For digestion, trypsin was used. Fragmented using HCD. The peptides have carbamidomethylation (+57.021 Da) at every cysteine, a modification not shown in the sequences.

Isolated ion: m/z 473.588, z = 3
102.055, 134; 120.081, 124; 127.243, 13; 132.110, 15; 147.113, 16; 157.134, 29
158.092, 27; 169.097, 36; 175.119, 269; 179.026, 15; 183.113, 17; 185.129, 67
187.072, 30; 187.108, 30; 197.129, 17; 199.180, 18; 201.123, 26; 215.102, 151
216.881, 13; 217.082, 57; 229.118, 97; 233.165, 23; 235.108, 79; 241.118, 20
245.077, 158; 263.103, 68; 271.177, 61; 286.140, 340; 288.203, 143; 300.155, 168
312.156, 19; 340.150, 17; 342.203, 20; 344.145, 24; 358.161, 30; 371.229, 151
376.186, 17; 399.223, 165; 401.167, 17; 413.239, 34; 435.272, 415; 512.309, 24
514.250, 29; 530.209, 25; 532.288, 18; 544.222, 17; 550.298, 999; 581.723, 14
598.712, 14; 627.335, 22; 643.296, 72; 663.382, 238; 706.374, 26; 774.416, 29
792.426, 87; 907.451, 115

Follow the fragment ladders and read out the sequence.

The uncharged mass of the precursor at m/z 473.588 (3+) is 1417.742 Da.

y-ion series, C-terminus onward, starting at 19.018 (water plus a proton):
y1 175.119: +156.101 = R
y2 288.203: +113.084 = L/I
y3 435.272: +147.069 = F
y4 550.298: +115.026 = D
y5 663.382: +113.084 = L/I
y6 792.426: +129.044 = E
y7 907.451: +115.025 = D
The last y ion falls 511.30 short of MH+, which corresponds to residues left unassigned

b series read N-terminus first; origin at a proton (1.007):
b2 215.102: +214.095 = possibly D + V (order not shown)
b3 286.140: +71.038 = A
b4 399.223: +113.083 = L/I
b5 512.309: +113.086 = L/I
b6 627.335: +115.026 = D

Combined: [214.095 Da]ALLDELDFLR. These steps give only the mass of each gap. L = Leu or Ile.

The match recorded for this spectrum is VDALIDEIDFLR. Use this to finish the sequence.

The gap of 214.095 is VD, calculated 214.095.
Its calculated mass is 1417.745 Da, and the precursor gives 1417.742.

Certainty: 0.99
Assignments: y4 at 550.298, y3 at 435.272, b3 at 286.140, y1 at 175.119, y5 at 663.382, int. DAL at 300.155, b4 at 399.223, int. DE at 245.077, a4 at 371.229, b2 at 215.102, y2 at 288.203, imm. E at 102.055, imm. F at 120.081, y7 at 907.451, int. ID at 229.118, y6 at 792.426, int. DF-28 at 235.108, int. DF at 263.103, int. AL at 185.129, y2-17 at 271.177, int. DE-28 at 217.082, int. DALI at 413.239, a2 at 187.108, int. DA at 187.072, int. IDE at 358.161, int. AL-28 at 157.134, y6-18 at 774.416, y1-17 at 158.092, int. ID-28 at 201.123, b5 at 512.309, b6 at 627.335, int. LID at 342.203, y4-18 at 532.288, int. IDF at 376.186, int. IDE-18 at 340.150